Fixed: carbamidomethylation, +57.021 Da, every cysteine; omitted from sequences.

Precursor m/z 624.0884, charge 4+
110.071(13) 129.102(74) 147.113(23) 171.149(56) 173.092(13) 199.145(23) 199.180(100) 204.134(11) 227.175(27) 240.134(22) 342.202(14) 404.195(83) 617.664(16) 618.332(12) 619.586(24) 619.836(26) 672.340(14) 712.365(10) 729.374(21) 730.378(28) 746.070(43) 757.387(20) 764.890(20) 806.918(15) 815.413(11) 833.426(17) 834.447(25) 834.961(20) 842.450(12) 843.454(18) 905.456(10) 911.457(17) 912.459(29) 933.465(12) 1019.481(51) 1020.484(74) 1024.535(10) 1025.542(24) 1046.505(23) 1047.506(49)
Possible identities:
1) EKPLKGEVVAVGHGTKDEEMVLK: 90%
Mods: none | Precursor error: -2.5 ppm | Share of listed intensity explained: 31% | Neutral mass: 2492.324 Da | Residues whose order the peaks leave open: E1-K2, P3-V8, A10-V11, G12-M20, V21-L22
Assignments:
110.071(13) [imm H] 129.102(74) [y(1)-18] 147.113(23) [y(1)] 171.149(56) [?] 173.092(13) [?] 199.145(23) [?] 199.180(100) [?] 204.134(11) [?] 227.175(27) [?] 240.134(22) [b(2)-18] 342.202(14) [?] 404.195(83) [?] 617.664(16) [?] 618.332(12) [?] 619.586(24) [precursor-18^4+] 619.836(26) [precursor-17^4+] 672.340(14) [y(12)^2+] 712.365(10) [b(20)^3+] 729.374(21) [?] 730.378(28) [y(6)-18] 746.070(43) [y(21)^3+] 757.387(20) [y(14)^2+] 764.890(20) [?] 806.918(15) [y(15)^2+] 815.413(11) [?] 833.426(17) [?] 834.447(25) [?] 834.961(20) [?] 842.450(12) [?] 843.454(18) [?] 905.456(10) [?] 911.457(17) [?] 912.459(29) [y(17)-17^2+] 933.465(12) [?] 1019.481(51) [?] 1020.484(74) [?] 1024.535(10) [?] 1025.542(24) [?] 1046.505(23) [?] 1047.506(49) [?]
Probably co-isolated: AENERPTLIIGHTVMGK, 3+, precursor 622.67. Ions: y(2) 204.134, y(7) 729.374, y(8) 842.450, b(8) 911.457, b(9) 1024.535

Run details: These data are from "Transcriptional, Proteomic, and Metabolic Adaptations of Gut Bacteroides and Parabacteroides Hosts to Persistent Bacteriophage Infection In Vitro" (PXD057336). The proteins underwent trypsin digestion. Acquired on Orbitrap Exploris 480 with HCD.